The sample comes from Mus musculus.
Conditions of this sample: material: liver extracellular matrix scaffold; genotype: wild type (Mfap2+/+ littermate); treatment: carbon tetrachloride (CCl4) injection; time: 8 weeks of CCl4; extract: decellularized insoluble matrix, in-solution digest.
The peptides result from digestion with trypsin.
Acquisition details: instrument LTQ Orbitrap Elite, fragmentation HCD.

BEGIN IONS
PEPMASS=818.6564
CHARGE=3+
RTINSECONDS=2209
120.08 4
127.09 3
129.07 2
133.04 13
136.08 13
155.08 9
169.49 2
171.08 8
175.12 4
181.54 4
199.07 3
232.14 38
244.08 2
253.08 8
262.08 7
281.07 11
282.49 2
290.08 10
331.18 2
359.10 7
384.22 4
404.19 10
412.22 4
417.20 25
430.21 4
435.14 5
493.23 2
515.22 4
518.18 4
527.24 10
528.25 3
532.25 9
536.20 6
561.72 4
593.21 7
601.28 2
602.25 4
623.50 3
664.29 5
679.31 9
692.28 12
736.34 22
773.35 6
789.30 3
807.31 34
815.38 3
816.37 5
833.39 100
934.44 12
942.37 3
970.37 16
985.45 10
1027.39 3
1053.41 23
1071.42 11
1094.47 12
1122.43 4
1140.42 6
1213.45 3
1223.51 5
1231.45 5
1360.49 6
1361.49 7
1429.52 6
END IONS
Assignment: C[Pyro-carbamidomethyl]HPGTGVDYTC[Carbamidomethyl]EC[Carbamidomethyl]TPGFQGDGR 75%; or something else 25%
Measured neutral mass: 2452.947 Da
Matched peaks:
833.39,y8
232.14,y2
807.31,b8
417.20,y8^2
1053.41,b10-18
736.34,y7
970.37,b9
136.08,imm Y
133.04,imm C(cam)
1094.47,y10
692.28,b7
934.44,y9
1071.42,b10
281.07,b2
404.19,y4
290.08,C[Carbamidomethyl]E internal
527.24,PGTGVD internal
532.25,y5
155.08,PG internal
679.31,y6
253.08,a2
593.21,b6
262.08,TC[Carbamidomethyl] internal
1361.49,b12 isotope
1140.42,b21^2
1360.49,b12
435.14,b4
664.29,a7
1223.51,y11
1231.45,b11
518.18,b5-18
175.12,y1
430.21,PGFQ internal
412.22,PGTGV internal
120.08,imm F
515.22,y5-17
602.25,PGFQGD internal
815.38,y8-18
942.37,a9
127.09,PG-28 internal
789.30,b8-18
1213.45,b11-18
244.08,TC[Carbamidomethyl]-18 internal